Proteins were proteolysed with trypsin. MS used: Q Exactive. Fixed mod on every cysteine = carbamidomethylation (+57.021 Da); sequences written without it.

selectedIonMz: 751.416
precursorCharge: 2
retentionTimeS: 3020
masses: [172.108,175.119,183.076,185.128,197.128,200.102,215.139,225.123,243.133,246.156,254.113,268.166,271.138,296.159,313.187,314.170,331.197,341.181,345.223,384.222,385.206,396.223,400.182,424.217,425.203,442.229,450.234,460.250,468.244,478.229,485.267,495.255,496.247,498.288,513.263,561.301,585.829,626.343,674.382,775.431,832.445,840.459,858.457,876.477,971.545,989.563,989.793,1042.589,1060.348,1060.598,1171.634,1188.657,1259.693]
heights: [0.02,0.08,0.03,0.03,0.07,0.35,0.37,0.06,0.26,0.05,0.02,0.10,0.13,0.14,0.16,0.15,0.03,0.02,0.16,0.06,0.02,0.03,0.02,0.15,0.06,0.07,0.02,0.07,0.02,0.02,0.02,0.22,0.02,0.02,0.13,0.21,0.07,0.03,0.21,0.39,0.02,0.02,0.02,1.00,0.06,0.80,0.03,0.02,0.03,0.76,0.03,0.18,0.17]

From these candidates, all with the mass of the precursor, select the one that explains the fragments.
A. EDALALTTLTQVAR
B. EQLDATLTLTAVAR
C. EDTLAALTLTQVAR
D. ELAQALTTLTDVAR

(D)
b and y ion matches: 3 for A, 3 for B, 3 for C and 18 for D.

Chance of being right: 0.99
Explained peaks: 172.108 internal AQ-CO | 175.119 y1 | 185.128 internal LA | 200.102 internal AQ | 215.139 a2 | 225.123 b2-H2O | 243.133 b2 | 246.156 y2 | 271.138 internal AQA | 296.159 b3-H2O | 313.187 internal LAQ | 314.170 b3 | 345.223 y3 | 384.222 internal LAQA | 424.217 b4-H2O | 425.203 b4-NH3 | 442.229 b4 | 460.250 y4 | 485.267 a5 | 495.255 b5-H2O | 513.263 b5 | 561.301 y5 | 585.829 y11-H2O^2+ | 626.343 b6 | 674.382 y6 | 775.431 y7 | 858.457 y8-H2O | 876.477 y8 | 971.545 y9-H2O | 989.563 y9 | 1042.589 b10 | 1060.598 y10 | 1171.634 y11-NH3 | 1188.657 y11 | 1259.693 y12